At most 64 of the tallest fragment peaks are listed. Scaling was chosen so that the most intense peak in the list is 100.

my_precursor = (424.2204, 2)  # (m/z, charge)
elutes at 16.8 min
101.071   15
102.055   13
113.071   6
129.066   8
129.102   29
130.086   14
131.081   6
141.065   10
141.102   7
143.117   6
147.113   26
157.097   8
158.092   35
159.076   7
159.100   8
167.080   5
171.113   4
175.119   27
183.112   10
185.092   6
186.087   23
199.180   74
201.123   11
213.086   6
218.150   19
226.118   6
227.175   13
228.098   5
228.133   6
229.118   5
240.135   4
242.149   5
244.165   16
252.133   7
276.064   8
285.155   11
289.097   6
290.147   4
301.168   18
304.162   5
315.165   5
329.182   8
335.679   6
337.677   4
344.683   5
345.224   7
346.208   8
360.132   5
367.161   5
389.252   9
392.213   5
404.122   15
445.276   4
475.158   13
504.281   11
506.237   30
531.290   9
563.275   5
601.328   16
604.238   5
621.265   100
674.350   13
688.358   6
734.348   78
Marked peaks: 147.113 y1, 218.150 y2, 346.208 y3, 506.237 y4, 621.265 y5, 734.348 y6, 227.175 b2, 129.102 y1-H2O, 130.086 y1-NH3, 201.123 y2-NH3, 329.182 y3-NH3, 604.238 y5-NH3, 199.180 a2, 229.118 int. LD, 276.064 int. DC[Carbamidomethyl], 289.097 int. C[Carbamidomethyl]Q, 360.132 int. C[Carbamidomethyl]QA, 404.122 int. DC[Carbamidomethyl]Q, 475.158 int. DC[Carbamidomethyl]QA, 101.071 immonium Q
Rank 1: ILDC[Carbamidomethyl]QAK
Match confidence: 99%
Modified residues: carbamidomethylation on C4
Molecular formula: C35H62N10O12S
Precursor error: -0.8 ppm
Cleavages seen: 6 of 6
Neutral mass: 846.426 Da
Stretches of unproven order: none

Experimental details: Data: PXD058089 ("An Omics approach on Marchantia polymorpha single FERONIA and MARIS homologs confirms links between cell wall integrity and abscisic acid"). Sample from Marchantia polymorpha. Digestion of the proteins employed trypsin. These are HCD spectra acquired on Q Exactive Plus.